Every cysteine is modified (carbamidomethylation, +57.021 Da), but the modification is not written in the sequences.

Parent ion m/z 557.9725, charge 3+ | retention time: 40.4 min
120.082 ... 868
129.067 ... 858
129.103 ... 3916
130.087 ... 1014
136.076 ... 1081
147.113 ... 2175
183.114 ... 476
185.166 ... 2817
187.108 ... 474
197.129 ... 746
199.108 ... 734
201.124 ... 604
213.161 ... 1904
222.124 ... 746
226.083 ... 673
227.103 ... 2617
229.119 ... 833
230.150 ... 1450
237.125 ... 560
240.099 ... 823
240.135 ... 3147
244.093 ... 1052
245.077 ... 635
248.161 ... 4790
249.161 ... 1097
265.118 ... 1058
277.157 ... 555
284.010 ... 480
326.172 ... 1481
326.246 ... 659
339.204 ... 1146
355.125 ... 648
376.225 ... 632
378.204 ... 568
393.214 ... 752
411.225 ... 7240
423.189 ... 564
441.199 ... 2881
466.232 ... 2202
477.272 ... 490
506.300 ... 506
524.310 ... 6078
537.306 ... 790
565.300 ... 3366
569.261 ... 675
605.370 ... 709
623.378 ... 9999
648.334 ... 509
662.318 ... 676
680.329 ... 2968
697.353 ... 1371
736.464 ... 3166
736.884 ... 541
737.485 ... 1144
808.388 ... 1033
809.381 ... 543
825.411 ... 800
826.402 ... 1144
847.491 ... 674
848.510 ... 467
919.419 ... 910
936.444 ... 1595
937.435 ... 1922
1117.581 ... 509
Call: [-17.0265]-QKPEVDQQIVIYTK
Confidence: very high, 99%
Elemental formula: C76H122N18O24 | Calculated mass: 1670.8879 Da | Share of listed intensity explained: 83% | Bond coverage: 11 of 13 | Observed mass: 1670.896 Da
Assigned peaks: 623.378 [y5], 411.225 [y3], 524.310 [y4], 248.161 [y2], 129.103 [y1-H2O], 565.300 [b5], 736.464 [y6], 240.135 [b2], 680.329 [b6], 441.199 [int PEVD], 185.166 [int IV-CO], 227.103 [int PE], 466.232 [b4], 147.113 [y1], 213.161 [int IV], 936.444 [b8], 326.172 [int PEV], 230.150 [y2-H2O], 249.161 [int IY-CO], 136.076 [imm Y], 265.118 [int YT], 244.093 [int DQ], 808.388 [b7], 130.087 [y1-NH3], 919.419 [b8-NH3], 229.119 [int EV], 537.306 [a5], 393.214 [y3-H2O], 222.124 [b2-H2O], 199.108 [int PE-CO], 605.370 [y5-H2O], 662.318 [b6-H2O], 569.261 [int PEVDQ], 847.491 [y7-NH3], 326.246 [int IVI], 376.225 [int VIY], 201.124 [int EV-CO], 378.204 [int IYT], 237.125 [int YT-CO], 277.157 [int IY], 506.300 [y4-H2O], 477.272 [int VIYT]

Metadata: The analysed material came from Homo sapiens. Cleavage enzyme: trypsin. Tandem mass spectra were obtained by HCD.